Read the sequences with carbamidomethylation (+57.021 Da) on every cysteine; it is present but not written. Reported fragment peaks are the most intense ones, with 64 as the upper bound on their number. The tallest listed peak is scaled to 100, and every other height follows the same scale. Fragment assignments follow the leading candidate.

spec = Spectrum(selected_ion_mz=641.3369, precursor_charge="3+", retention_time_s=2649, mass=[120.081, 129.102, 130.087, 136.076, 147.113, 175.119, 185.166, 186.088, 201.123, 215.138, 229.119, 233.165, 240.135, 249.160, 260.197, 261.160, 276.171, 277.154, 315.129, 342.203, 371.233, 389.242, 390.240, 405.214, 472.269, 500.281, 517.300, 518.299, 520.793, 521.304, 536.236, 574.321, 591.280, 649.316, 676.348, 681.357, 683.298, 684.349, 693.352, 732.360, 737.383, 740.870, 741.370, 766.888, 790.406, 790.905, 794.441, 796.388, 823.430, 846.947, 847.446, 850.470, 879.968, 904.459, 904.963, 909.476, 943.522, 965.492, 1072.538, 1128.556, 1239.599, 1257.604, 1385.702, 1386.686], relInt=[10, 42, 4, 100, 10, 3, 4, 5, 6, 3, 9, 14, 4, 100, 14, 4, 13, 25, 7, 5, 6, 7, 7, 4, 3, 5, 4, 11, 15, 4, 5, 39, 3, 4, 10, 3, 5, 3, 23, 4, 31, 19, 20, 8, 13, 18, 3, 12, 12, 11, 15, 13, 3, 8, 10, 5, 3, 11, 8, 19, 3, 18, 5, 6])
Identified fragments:
- 249.160: a2
- 136.076: Imm-Y
- 129.102: y1-H2O
- 574.321: y5
- 737.383: y6
- 277.154: b2
- 693.352: y11++
- 1128.556: y9
- 1257.604: y10
- 233.165: internal LF-CO
- 260.197: y2
- 850.470: y7
- 276.171: internal FK
- 823.430: y13++
- 965.492: y8
- 518.299: internal LFKE
- 120.081: Imm-F
- 147.113: y1
- 229.119: internal DL
- 1072.538: b8
- 766.888: y12++
- 315.129: internal GQE
- 390.240: b3
- 389.242: y3
- 201.123: internal DL-CO
- 371.233: y3-H2O
- 536.236: internal KEYD
- 1385.702: y11
- 186.088: internal GQ
- 405.214: internal FKE
- 130.087: y1-NH3
- 261.160: internal LF
- 517.300: y4
- 794.441: b6
- 879.968: y14++
- 1239.599: y10-H2O
- 684.349: y11-H2O++
Proposed peptide: YILFKEYDLYGQELK
Confidence: firm
PTMs: none | Theoretical neutral mass: 1920.9873 Da | Explained intensity: 74% | Bond coverage: 14 of 14 | Order not shown by the fragments: none

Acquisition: Sample details: run type: standard. Fragmented by HCD. Sample: chemically synthesised peptides.